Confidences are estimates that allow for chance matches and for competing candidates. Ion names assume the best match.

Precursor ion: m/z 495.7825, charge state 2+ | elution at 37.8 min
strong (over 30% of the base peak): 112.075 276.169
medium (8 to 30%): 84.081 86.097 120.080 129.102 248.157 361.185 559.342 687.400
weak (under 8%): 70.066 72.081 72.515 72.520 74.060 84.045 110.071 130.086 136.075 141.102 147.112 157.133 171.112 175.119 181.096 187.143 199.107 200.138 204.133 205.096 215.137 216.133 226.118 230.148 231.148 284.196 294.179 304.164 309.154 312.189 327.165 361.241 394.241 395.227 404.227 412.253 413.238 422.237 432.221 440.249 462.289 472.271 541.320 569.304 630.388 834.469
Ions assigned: 276.17 = a2, 687.40 = y7, 129.10 = a1, 559.34 = y5, 86.10 = immonium L/I, 84.08 = immonium K-NH3, 361.19 = b3, 248.16 = y2, 120.08 = immonium F, 304.16 = b2, 70.07 = immonium P, 147.11 = y1, 181.10 = internal PT-H2O, 834.47 = y8, 199.11 = internal PT, 294.18 = internal PTI-H2O, 327.17 = internal GAPT, 361.24 = y3, 130.09 = y1-NH3, 312.19 = internal PTI, 230.15 = y2-H2O, 413.24 = internal PTIT, 74.06 = immonium T, 187.14 = internal TI-CO, 205.10 = internal FG, 432.22 = b4, 171.11 = internal PT-CO, 462.29 = y4, 404.23 = a4, 215.14 = internal TI, 226.12 = internal GAP
Possible sequences:
#1 K(fo)FGAPTITK [90%]
Theoretical neutral mass: 989.5546 Da
Explained intensity: 63%
Protein: Chaperonin GroEL (groEL, A0A0K2G9S5)
Position in protein: 42-50
Precursor neutral mass: 989.550 Da
Residues the ladder does not order: none

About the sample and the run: The sample under study is from Nitrospira moscoviensis. Sample details: run type: fraction series; strain: M-1; genome: NZ_CP011801.1; material: cells; medium: NOB mineral salts medium with nitrite; setting: membrane bioreactor, steady state; extract: soluble protein fraction, high pH reversed-phase fractionated; fraction: high pH fraction 5. The peptides come from proteins digested with trypsin. Run on Q Exactive.